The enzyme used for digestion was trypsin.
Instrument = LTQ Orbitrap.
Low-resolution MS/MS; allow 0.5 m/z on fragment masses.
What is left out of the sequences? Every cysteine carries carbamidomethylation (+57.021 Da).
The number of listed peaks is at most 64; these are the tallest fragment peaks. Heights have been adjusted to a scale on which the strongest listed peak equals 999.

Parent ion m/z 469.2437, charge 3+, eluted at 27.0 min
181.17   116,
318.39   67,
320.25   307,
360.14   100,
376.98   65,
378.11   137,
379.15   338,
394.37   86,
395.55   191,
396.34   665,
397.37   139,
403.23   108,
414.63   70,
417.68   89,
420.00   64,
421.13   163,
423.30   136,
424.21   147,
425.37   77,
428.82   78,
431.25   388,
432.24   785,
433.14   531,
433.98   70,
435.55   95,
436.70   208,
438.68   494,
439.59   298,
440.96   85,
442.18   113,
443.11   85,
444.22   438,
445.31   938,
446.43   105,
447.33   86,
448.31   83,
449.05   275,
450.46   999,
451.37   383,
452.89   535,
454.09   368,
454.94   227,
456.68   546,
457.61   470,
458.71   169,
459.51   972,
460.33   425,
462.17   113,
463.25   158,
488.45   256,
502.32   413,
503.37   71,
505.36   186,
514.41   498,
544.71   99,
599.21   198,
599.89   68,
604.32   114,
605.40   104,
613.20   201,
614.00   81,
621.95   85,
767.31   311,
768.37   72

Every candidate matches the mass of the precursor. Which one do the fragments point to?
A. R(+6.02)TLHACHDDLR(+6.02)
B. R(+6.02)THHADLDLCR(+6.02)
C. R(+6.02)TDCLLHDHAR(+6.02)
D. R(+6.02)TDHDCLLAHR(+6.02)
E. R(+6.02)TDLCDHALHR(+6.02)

E, R(+6.02)TDLCDHALHR(+6.02). The b and y ion matches total 7 for A, 5 for B, 8 for C, 11 for D and 15 for E.

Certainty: confident
Interpreted peaks: 181.17 = y1; 431.25 = y3; 502.32 = y4; 320.25 = y5²⁺; 378.11 = y6²⁺; 514.41 = y8²⁺; 379.15 = b3; 767.31 = b6; 452.89 = b7²⁺; 488.45 = b8²⁺; 544.71 = b9²⁺; 613.20 = b10²⁺ or y10-H2O²⁺; 463.25 = precursor-H2O³⁺; 503.37 = y4 M+1; 768.37 = b6 M+1